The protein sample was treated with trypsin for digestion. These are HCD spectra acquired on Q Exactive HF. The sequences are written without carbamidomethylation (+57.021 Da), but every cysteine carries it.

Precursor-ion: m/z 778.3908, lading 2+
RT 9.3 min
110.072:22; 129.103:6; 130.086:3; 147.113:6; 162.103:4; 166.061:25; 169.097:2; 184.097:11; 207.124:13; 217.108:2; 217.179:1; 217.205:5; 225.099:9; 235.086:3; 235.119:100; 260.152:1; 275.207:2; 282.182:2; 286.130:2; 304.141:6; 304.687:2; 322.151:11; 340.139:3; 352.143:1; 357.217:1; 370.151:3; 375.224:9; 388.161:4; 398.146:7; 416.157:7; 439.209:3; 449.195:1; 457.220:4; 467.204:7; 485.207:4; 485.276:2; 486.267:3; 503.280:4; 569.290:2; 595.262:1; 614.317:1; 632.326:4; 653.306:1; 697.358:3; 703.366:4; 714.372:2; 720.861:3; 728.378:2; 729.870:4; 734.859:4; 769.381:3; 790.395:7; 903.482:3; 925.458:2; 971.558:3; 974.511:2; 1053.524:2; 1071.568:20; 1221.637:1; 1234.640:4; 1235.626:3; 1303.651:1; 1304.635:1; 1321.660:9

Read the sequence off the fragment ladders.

Precursor: m/z 778.3908; charge: 2+; neutral mass: 1554.767 Da.

We read the y series from the C-terminus, starting from water plus a proton (19.018):
y1 147.113: +128.095 = K
y? 375.224: +228.111 = maybe D + L/I, or E + V, or M + P; order not shown
y? 503.280: +128.056 = Q
y? 632.326: +129.046 = E
y? 703.366: +71.040 = A
y? 790.395: +87.029 = S
y? 903.482: +113.087 = L/I
y? 974.511: +71.029 = A
y? 1071.568: +97.057 = P
y? 1234.640: +163.072 = Y
y? 1321.660: +87.020 = S
MH+ minus the last y ion: 234.11 = maybe A + Y, or F + S, or H + P; order not shown

b ions in order from the N-terminus, measured from a proton (1.007):
b2 235.119: +234.112 = maybe A + Y, or F + S, or H + P; order not shown
b3 322.151: +87.032 = S
b4 485.207: +163.056 = Y
b6 653.306: +168.099 = maybe A + P; order not shown

From these steps alone: {234.112}SYPALSAEQ{228.111}K. Mass does not tell L from I, so L stands for either.

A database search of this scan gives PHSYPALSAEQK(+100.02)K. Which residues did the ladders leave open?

PH weighs 234.112, for the gap of 234.112.
K(+100.02) weighs 228.111, for the gap of 228.111.
The whole peptide comes to 1554.768 Da, against 1554.767 measured.

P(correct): 99%
Matched peaks:
m/z 110.072: imm(H)
m/z 129.103: y1-18
m/z 130.086: y1-17
m/z 147.113: y1
m/z 169.097: PA internal
m/z 207.124: a2
m/z 217.108: b2-18
m/z 225.099: HS internal
m/z 235.119: b2
m/z 282.182: PAL internal
m/z 304.141: b3-18
m/z 322.151: b3
m/z 370.151: HSY-18 internal
m/z 375.224: y2
m/z 388.161: HSY internal
m/z 457.220: a4
m/z 467.204: b4-18
m/z 485.207: b4
m/z 485.276: y3-18
m/z 503.280: y3
m/z 569.290: PALSAE internal
m/z 614.317: y4-18
m/z 632.326: y4
m/z 653.306: b6
m/z 703.366: y5
m/z 720.861: y12-18(2+)
m/z 729.870: y12(2+)
m/z 769.381: parent-18(2+)
m/z 790.395: y6
m/z 903.482: y7
m/z 974.511: y8
m/z 1071.568: y9
m/z 1234.640: y10
m/z 1303.651: y11-18
m/z 1304.635: y11-17
m/z 1321.660: y11